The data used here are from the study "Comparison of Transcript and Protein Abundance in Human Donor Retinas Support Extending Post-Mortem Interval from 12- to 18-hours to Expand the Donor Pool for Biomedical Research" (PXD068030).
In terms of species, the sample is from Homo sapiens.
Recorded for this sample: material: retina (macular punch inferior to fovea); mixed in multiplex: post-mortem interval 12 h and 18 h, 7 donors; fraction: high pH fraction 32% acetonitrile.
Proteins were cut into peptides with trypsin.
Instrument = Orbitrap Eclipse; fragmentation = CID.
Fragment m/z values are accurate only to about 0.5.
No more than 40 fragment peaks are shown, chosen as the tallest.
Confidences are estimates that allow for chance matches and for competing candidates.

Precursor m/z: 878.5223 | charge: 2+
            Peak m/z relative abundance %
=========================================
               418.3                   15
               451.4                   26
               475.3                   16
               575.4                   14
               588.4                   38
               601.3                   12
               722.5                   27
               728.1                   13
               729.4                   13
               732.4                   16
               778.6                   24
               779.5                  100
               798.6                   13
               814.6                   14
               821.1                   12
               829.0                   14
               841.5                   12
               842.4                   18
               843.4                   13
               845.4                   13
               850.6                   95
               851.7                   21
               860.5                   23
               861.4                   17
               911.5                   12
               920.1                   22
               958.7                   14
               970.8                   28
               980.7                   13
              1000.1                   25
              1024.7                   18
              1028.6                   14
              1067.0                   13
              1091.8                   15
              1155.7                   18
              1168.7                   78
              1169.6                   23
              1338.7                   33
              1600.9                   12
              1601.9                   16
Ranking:
- [TMTpro]-LGLPLLLMPEEAR (confidence 99%)
Mods: a TMTpro tag on the N-terminus; Theoretical neutral mass: 1755.0289 Da; Precursor error: +0.6 ppm; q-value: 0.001; Protein: tRNA-splicing endonuclease subunit Sen34 (TSEN34, Q9BSV6); Protein positions: 46-58; Species: Homo sapiens; Measured neutral mass: 1755.030 Da; Order not fixed by the main ion series: P4-L5, P9-R13
Ions assigned: 418.3 [b(1)]; 475.3 [b(2)]; 588.4 [b(3)]; 601.3 [y(5)]; 732.4 [y(6)]; 798.6 [b(5)]; 845.4 [y(7)]; 911.5 [b(6)]; 1024.7 [b(7)]; 1155.7 [b(8)]; 1168.7 [y(10)]; 1169.6 [y(10) iso1]; 1338.7 [y(12)]